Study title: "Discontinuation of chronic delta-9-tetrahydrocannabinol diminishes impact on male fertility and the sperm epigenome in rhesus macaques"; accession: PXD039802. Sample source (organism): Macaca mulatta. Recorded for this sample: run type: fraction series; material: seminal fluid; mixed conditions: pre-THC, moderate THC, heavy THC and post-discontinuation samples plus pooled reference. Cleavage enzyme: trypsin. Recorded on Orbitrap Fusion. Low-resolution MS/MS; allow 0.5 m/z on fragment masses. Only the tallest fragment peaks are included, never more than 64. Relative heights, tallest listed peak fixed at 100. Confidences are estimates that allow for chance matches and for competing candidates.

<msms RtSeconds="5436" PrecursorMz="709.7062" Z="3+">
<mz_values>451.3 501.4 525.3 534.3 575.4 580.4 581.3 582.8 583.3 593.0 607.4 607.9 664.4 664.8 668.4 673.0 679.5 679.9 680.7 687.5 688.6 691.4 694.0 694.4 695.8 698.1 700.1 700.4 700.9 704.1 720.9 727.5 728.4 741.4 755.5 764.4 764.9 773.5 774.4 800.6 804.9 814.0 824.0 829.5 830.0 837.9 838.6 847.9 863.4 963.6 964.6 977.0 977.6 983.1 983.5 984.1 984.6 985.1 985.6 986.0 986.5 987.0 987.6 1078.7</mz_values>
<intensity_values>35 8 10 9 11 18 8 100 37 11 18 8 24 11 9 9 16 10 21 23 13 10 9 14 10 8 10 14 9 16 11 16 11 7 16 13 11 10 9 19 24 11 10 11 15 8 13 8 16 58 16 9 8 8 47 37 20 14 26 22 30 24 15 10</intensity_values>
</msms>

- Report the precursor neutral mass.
  2126.097 Da. Working: subtract the proton mass 1.00728 from the m/z, then multiply by 3.

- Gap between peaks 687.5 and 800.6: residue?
  The separation is 113.1, consistent with leucine or isoleucine (L/I) at residue mass 113.1.

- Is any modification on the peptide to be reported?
  Modified: yes (a TMTpro tag on the N-terminus and carbamidomethylation on C4).

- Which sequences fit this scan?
  (+304.21)-RMPC(+57.02)AEDYLSVVLNR
Confidence: 99%
Other possibilities: none in contention

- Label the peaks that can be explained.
  - 501.4: y4
- 687.5: y6
- 800.6: y7
- 963.6: y8
- 1078.7: y9
- 582.8: b7++
- 664.4: b8++
- 720.9: b9++
- 764.4: b10++
- 814.0: b11++
- 863.4: b12++
- 977.0: b14++
- 688.6: y6 iso1
- 964.6: y8 iso1

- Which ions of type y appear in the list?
  y4, y6, y7, y8 and y9.

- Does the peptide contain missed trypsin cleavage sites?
  Missed after R1; count 1.